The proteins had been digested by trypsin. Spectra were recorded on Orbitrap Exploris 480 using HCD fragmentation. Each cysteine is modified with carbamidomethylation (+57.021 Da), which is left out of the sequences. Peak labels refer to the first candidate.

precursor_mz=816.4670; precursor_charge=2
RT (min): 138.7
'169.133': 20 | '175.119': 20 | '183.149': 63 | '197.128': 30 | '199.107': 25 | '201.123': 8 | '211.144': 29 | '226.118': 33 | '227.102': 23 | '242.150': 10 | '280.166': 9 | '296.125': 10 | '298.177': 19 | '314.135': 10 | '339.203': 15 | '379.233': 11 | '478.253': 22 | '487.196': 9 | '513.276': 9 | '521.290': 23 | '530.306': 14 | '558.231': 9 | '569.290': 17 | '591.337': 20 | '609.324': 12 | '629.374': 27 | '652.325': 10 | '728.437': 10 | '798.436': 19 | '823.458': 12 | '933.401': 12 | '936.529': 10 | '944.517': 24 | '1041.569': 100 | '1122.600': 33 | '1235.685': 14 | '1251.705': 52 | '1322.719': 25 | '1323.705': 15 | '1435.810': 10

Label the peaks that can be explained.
{"y10": 1122.600, "b2": 197.128, "y12": 1322.719, "a2": 169.133, "internal PLS": 298.177, "y11": 1235.685, "y5": 609.324, "y7": 823.458, "b4-18": 379.233, "y13": 1435.810, "y8": 936.529, "internal PLS-18": 280.166}

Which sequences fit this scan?
VPLSIGEITLGEYLK, probability 99%
Apparently also in the isolation window: SGGTMAAELDYVPLPESVVNQIR [z=3] - y1 175.119, y4 530.306, y5 629.374, y6 728.437, b10 933.401, y8 944.517, y9 1041.569, y11 1251.705